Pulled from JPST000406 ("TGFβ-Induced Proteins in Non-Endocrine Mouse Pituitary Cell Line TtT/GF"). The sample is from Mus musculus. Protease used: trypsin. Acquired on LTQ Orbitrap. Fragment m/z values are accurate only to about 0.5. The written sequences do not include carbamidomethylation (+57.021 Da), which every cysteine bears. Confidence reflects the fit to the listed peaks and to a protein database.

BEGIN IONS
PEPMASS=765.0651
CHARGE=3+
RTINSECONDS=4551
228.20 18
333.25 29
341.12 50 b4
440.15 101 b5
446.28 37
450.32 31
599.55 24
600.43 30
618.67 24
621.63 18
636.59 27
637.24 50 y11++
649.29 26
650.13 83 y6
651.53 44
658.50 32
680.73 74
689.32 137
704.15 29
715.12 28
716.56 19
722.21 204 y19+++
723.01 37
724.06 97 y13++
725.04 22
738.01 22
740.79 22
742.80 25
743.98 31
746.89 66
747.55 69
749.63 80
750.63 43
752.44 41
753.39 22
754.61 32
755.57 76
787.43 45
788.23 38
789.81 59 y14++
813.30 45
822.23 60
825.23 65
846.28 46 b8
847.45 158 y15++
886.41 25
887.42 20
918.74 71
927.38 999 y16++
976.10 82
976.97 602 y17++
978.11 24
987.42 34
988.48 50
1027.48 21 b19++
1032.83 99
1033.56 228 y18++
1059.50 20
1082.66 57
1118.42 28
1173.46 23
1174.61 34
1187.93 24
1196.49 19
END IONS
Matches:
1. GAVLVCDMSSNFLSR(+6)PVDVSK(+6): confident
Formula: C85[13C]12H161N27O32S2
Explained intensity: 56%
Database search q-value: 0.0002
Residues whose order the peaks leave open: G1-A2, N11-R15, P16-V19, S20-K21